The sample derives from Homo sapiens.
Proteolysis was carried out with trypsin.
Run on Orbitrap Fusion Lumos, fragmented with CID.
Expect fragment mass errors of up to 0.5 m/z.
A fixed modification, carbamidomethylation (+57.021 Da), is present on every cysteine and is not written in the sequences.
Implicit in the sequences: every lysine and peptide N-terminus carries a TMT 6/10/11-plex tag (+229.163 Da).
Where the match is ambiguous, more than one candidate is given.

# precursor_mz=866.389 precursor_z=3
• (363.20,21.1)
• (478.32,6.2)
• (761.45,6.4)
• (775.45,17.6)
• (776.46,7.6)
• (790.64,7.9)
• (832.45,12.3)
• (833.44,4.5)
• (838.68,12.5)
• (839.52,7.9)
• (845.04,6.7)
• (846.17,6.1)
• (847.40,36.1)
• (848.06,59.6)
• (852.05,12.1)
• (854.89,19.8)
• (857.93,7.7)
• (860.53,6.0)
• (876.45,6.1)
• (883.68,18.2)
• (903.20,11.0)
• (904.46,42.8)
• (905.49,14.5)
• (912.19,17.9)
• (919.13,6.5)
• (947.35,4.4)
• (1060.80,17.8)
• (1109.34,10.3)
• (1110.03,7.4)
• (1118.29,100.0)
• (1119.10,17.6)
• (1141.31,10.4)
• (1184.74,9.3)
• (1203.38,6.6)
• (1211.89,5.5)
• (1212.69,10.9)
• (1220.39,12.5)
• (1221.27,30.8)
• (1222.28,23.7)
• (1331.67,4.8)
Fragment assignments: nothing assigned
Likeliest peptide: unidentified
Precursor neutral mass: 2596.145 Da